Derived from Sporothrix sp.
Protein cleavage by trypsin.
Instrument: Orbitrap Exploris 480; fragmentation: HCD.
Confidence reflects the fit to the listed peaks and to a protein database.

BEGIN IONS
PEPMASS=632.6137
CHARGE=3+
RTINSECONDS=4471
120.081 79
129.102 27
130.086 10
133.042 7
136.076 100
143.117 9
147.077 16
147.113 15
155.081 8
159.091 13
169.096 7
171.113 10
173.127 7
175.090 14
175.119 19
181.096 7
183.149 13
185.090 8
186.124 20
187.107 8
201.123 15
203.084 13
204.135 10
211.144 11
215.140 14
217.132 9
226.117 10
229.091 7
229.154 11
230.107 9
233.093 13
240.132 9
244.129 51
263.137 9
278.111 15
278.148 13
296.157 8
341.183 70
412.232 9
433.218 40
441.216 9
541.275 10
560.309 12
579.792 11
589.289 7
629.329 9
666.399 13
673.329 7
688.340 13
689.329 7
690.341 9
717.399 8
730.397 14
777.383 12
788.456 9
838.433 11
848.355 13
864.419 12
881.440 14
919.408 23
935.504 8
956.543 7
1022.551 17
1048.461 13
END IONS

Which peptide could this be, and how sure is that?
#1 YNNVEDLEAC(+57.02)FEAHGK (99%)

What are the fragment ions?
y1 147.113; y2 204.135; y4 412.232; y5 541.275; y6 688.340; y8 919.408; b2 278.111; b9 1048.461; y1-H2O 129.102; y1-NH3 130.086; y2-H2O 186.124; y2-NH3 187.107; Imm-F 120.081; Imm-C(cam) 133.042; Imm-Y 136.076

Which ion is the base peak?
That peak, m/z 136.076, is Imm-Y: the immonium ion of tyrosine.

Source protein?
Ornithine aminotransferase (CAR2, A0ABP0BY58, Sporothrix eucalyptigena), residues 199 to 214.